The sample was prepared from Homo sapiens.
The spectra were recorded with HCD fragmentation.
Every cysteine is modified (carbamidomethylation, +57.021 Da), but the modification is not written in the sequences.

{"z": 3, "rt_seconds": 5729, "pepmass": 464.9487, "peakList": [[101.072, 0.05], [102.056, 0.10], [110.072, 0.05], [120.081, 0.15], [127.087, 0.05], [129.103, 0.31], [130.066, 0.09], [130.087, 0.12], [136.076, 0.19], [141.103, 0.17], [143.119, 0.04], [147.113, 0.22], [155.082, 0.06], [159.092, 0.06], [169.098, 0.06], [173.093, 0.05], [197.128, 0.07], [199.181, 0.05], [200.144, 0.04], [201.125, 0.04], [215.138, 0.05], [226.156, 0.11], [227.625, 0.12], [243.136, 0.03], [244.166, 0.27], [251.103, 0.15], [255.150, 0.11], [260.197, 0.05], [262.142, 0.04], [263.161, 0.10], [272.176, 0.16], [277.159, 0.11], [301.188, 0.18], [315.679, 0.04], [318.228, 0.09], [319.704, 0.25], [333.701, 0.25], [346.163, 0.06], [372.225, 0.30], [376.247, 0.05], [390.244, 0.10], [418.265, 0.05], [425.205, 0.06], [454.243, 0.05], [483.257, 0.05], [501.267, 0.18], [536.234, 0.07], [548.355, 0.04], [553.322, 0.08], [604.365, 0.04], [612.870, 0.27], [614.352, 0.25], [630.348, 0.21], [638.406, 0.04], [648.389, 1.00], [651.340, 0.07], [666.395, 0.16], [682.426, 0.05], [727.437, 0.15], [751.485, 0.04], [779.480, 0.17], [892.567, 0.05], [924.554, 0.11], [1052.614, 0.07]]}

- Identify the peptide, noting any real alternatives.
  * PAERVLLLEAGPK (99%)

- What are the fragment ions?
  102.06 [E immonium], 127.09 [internal GP-CO], 129.10 [y1-H2O], 130.09 [y1-NH3], 141.10 [a2], 147.11 [y1], 155.08 [internal GP], 169.10 [b2], 215.14 [internal LE-CO], 226.16 [y2-H2O], 227.63 [b4(2+)], 243.14 [internal LE], 244.17 [y2], 277.16 [b5(2+)], 301.19 [y3], 333.70 [b6(2+)], 372.23 [y4], 390.24 [b7(2+)], 454.24 [b4], 483.26 [y5-H2O], 501.27 [y5], 548.36 [y10(2+)], 612.87 [y11(2+)], 614.35 [y6], 648.39 [y12(2+)], 666.40 [b6], 727.44 [y7], 751.49 [a7], 779.48 [b7], 892.57 [b8]